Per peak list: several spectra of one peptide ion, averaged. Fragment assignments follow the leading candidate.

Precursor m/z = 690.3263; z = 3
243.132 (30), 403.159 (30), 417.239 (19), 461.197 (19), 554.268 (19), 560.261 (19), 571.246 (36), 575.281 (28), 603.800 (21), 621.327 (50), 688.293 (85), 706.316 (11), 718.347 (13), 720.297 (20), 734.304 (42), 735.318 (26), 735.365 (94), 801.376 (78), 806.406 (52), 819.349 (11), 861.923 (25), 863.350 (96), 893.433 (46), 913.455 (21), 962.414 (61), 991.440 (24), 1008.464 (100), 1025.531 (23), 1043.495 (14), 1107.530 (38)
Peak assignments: y3 = 417.239; y5 = 621.327; y6 = 735.365; y7 = 806.406; y8 = 893.433; y9 = 1008.464; y10 = 1107.530; y10^2+ = 554.268; y11^2+ = 603.800; b2 = 243.132; b3 = 403.159; b5 = 571.246; b6 = 734.304; b7 = 863.350; b8 = 962.414; y6-17 = 718.347; y9-17 = 991.440; a6 = 706.316; int. PAYE = 461.197; int. PAYEV = 560.261; b6 isotope = 735.318
First choice: IEC(cam)PAYEVVDSANGFEIR
Confidence: 99%
Next best: nothing close
Modified residues: carbamidomethylation on C3; Formula: C90H137N23O31S; Theoretical neutral mass: 2067.9572 Da; Explained intensity: 74%; Bond coverage: 12 of 17

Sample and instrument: Species of origin: Zea mays. How were the ions fragmented? By CID.